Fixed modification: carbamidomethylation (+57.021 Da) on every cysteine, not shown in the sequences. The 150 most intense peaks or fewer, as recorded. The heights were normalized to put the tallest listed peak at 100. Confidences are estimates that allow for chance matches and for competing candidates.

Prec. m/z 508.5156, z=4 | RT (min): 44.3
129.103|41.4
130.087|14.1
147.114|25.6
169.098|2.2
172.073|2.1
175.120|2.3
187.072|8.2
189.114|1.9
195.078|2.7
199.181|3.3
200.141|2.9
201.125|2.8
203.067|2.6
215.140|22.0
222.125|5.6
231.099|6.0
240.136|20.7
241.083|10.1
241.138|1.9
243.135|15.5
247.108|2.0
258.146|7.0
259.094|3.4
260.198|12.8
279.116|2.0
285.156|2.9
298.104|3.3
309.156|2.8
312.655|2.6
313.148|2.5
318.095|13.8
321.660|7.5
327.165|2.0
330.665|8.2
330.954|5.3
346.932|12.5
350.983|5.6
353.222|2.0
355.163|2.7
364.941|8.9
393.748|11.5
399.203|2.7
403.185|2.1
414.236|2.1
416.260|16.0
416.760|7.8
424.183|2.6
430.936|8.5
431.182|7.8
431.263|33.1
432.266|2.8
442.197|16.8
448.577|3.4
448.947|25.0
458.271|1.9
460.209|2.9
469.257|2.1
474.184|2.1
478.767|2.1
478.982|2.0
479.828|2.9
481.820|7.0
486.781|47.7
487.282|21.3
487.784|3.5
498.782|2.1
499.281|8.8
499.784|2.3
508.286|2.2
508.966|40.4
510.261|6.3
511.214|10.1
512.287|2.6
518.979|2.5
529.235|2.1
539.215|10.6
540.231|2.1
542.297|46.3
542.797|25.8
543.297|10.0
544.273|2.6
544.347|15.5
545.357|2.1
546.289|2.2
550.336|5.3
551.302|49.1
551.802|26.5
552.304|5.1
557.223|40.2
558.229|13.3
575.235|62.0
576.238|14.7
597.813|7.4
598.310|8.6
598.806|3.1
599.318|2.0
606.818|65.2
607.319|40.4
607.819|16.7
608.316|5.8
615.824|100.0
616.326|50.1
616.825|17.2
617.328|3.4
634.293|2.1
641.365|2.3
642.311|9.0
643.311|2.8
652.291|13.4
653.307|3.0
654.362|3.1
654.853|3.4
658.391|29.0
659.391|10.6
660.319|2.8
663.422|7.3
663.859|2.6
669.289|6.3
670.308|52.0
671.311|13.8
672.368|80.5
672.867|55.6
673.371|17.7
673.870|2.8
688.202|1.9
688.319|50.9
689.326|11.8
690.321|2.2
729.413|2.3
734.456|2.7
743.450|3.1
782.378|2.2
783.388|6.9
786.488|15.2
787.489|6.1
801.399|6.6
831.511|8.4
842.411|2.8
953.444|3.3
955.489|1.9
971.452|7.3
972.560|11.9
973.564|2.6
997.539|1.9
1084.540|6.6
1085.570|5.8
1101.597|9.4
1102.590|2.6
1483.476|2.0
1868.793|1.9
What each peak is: y1 +K 147.114; y2 +I 260.198; y4 +GN 431.263; y5 +L 544.347; y6 +N 658.391; y7 +K 786.488; y7++ 393.748; y8++ +E 458.271; y9 +G 972.560; y9++ 486.781; y10 +E 1101.597; y10++ 551.302; y11++ +E 615.824; y12++ +L 672.368; y12+++ 448.577; b2 +EK 258.146; b4 +SD 460.209; b5 +D 575.235; b6 +I 688.319; b7 +L 801.399; y1-H2O 129.103; y1-NH3 130.087; y4-NH3 414.236; y6-NH3 641.365; y10-H2O++ 542.297; y11-H2O++ 606.818; y12-NH3++ 663.859; b2-H2O 240.136; b3-H2O 327.165; b4-H2O 442.197; b5-H2O 557.223; b5-H2O++ 279.116; b6-H2O 670.308; b7-H2O 783.388; int GN 172.073; int EG 187.072; int SD 203.067; int LE-CO 215.140; int EE-CO 231.099; int EE-H2O 241.083; int LE 243.135; int EE 259.094; int NLG 285.156; int SDD 318.095; int NLGN 399.203; int SDDI 431.182; b2-H2O iso1 241.138; y4 iso1 432.266; y9++ iso1 487.282; y9++ iso2 487.784; y10-H2O++ iso1 542.797; y10-H2O++ iso2 543.297; y10++ iso1 551.802; y10++ iso2 552.304; b5-H2O iso1 558.229; b5 iso1 576.238; y11-H2O++ iso1 607.319; y11-H2O++ iso2 607.819; y11-H2O++ iso3 608.316; y11++ iso1 616.326; y11++ iso2 616.825; y11++ iso3 617.328; y6 iso1 659.391; b6-H2O iso1 671.311; y12++ iso1 672.867; y12++ iso2 673.371; y12++ iso3 673.870; b6 iso1 689.326; y7 iso1 787.489; y9 iso1 973.564
Peptide matches:
1. EKSDDILEEGEKNLGNIK [0.99]
Organism: Homo sapiens
Residues whose order the peaks leave open: E1-K2, S3-D4, G15-N16

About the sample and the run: Organism: Homo sapiens. enzyme=trypsin. The fragments were produced by HCD.